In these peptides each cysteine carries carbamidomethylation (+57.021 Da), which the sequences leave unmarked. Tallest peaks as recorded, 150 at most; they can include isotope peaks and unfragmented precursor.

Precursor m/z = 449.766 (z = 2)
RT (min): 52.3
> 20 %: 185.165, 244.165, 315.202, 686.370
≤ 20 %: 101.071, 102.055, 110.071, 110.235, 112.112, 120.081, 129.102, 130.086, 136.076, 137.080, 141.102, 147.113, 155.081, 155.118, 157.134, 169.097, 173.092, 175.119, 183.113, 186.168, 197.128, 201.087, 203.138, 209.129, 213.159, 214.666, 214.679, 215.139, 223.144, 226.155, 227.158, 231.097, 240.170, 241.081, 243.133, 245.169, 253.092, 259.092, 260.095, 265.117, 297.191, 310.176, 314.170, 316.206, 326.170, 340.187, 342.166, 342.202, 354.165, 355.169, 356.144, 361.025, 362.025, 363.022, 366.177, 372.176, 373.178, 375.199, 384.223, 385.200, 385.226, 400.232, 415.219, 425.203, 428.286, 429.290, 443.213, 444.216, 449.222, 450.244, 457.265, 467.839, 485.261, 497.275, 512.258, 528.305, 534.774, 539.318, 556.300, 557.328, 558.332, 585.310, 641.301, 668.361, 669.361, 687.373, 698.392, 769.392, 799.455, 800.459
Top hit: VIEEIAPK
Posterior probability: 0.99
Modified residues: none
Formula: C41H71N9O13
Share of listed intensity explained: 88%
Bonds covered: 7 of 7
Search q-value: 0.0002
Observed mass: 897.517 Da
Order not fixed by the main ion series: none
Explained peaks:
Imm-E: 102.055
y1-H2O+: 129.102
y1-NH3+: 130.086
int. AP-CO: 141.102
y1+: 147.113
int. AP: 169.097
a2+: 185.165
a2+ M+1: 186.168
b2+: 213.159
int. IE-CO: 215.139
y2-H2O+: 226.155
y2-H2O+ M+1: 227.158
int. EE-CO: 231.097
int. EE-H2O: 241.081
int. IE: 243.133
y2+: 244.165
y2+ M+1: 245.169
int. EE: 259.092
int. EE M+1: 260.095
y3-H2O+: 297.191
int. EIA: 314.170
y3+: 315.202
y3+ M+1: 316.206
b3+: 342.202
int. IEE-H2O: 354.165
int. IEE-H2O M+1: 355.169
int. IEE: 372.176
int. IEE M+1: 373.178
y7++: 400.232
y4+: 428.286
y4+ M+1: 429.290
int. EEIA: 443.213
int. EEIA M+1: 444.216
int. IEEI: 485.261
y5-H2O+: 539.318
y5+: 557.328
y5+ M+1: 558.332
y6-H2O+: 668.361
y6-H2O+ M+1: 669.361
y6+: 686.370
y6+ M+1: 687.373
y7+: 799.455
y7+ M+1: 800.459

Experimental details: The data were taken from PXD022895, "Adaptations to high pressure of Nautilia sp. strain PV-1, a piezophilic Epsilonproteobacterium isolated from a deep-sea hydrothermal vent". The sample material stems from Nautilia sp. PV-1. Cells lysed in Laemmli buffer with sonication and urea, SDS-PAGE gel bands trypsin-digested, peptides desalted on a precolumn and separated on a 75 µm nano column; label-free spectral counting on Q Exactive HF with nanoelectrospray. The sample: strain: PV-1; material: cells; genome: NZ_CP026530. The protein sample was treated with trypsin for digestion. Mass spectrometer used: Q Exactive HF.